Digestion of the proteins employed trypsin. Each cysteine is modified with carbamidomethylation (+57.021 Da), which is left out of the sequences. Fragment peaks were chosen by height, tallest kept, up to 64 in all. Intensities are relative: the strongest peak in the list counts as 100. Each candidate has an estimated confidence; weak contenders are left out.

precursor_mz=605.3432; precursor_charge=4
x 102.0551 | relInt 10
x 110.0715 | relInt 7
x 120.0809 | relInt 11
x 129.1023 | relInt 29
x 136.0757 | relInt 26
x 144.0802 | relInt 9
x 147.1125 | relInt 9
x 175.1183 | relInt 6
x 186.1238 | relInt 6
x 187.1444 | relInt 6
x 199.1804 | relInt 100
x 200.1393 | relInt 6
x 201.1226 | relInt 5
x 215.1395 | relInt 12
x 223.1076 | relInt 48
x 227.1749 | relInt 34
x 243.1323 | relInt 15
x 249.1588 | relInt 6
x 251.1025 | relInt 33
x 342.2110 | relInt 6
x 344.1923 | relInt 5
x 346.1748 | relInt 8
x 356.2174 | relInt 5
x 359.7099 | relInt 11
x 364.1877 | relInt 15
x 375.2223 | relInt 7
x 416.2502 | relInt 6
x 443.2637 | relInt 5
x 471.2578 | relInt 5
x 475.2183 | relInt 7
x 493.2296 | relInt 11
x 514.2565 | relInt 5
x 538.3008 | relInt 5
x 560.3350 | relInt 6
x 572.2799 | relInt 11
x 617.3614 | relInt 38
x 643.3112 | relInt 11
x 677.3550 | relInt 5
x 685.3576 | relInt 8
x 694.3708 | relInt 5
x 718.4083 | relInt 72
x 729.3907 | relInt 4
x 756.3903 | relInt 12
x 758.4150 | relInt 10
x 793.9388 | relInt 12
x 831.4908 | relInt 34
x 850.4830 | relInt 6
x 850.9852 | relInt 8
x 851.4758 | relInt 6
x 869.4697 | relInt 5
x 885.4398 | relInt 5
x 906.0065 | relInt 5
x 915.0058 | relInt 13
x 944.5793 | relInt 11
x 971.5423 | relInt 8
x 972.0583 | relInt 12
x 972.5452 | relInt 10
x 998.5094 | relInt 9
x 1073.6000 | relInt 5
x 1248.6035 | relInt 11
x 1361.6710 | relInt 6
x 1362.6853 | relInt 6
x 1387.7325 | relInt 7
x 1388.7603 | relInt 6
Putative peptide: ILSYLEIAKGEGAELLTGGKVEK, almost certain, 99%
Modifications: none
Formula: C109H184N26O35
Matched intensity: 77%
Bonds covered: 14 of 22
Neutral mass: 2417.344 Da
Assignments: E immonium (102.06), y1-H2O (129.10), Y immonium (136.08), y1 (147.11), int KG (186.12), int LT-CO (187.14), a2 (199.18), int AK (200.14), int LS (201.12), int LT (215.14), int SY-CO (223.11), b2 (227.17), int LE (243.13), int SY (251.10), int GGKV (342.21), int TGGK (344.19), int LSY-H2O (346.17), int LEI (356.22), y7^2+ (359.71), int LSY (364.19), y3 (375.22), y8^2+ (416.25), int SYLE (493.23), y5 (560.34), y6 (617.36), y14^2+ (694.37), y7 (718.41), y15^2+ (758.42), y16^2+ (793.94), y8 (831.49), y17^2+ (850.48), b16^2+ (850.99), y18-H2O^2+ (906.01), y18^2+ (915.01), y9 (944.58), y19^2+ (971.54), y14 (1387.73)